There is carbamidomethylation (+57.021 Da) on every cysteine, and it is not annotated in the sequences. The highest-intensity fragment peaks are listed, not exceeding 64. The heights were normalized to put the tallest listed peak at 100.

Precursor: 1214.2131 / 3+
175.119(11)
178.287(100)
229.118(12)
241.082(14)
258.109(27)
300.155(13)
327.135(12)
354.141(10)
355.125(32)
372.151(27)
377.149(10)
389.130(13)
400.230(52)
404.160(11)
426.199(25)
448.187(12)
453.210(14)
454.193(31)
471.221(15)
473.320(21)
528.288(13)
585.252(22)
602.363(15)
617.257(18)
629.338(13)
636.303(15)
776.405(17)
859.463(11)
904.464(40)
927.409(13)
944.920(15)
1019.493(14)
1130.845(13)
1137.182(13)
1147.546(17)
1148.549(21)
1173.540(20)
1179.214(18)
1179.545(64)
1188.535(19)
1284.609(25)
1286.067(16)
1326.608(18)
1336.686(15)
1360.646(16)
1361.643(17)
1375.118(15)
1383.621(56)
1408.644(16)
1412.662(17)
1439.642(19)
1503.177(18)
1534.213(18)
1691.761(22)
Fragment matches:
175.119,y(1)+
400.230,y(3)+
528.288,y(4)+
629.338,y(5)+
776.405,y(6)+
904.464,y(7)+
1019.493,y(8)+
1147.546,y(9)+
1284.609,y(10)+
1412.662,y(11)+
927.409,y(14)++
1383.621,y(23)++
229.118,b(2)+
300.155,b(3)+
1375.118,y(23)-NH3++
1503.177,y(25)-NH3++
1326.608,b(13)-H2O+
258.109,int DAA
372.151,int QDQ
377.149,int TM[+15.9949]Q
389.130,int SDAD
404.160,int M[+15.9949]QQ
448.187,int ATM[+15.9949]Q
585.252,int PVSDAD
1148.549,y(9)+ isotope
ID: LDAATM[+15.9949]QQPVSDADIQSYYDQHQDQFTQPQR (0.45); or LDAATM[+15.9949]QQPVSDADLQSYYDQHQDQFTQPQR (0.45)
The sequence fits with Ile and with Leu.
Observed mass: 3639.617 Da

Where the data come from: The origin of the sample is Escherichia coli. Sample details: run type: fraction series; strain: K12; material: affinity pull-down eluate from cell lysate; genotype: SPA-tagged yacL; treatment: anti-FLAG pull-down, bait YacL; extract: sulfo-SDA crosslinked tryptic peptides, peptide size exclusion fraction; fraction: SEC fraction 07. Protease used: trypsin. Tandem mass spectra were obtained on Orbitrap Fusion Lumos.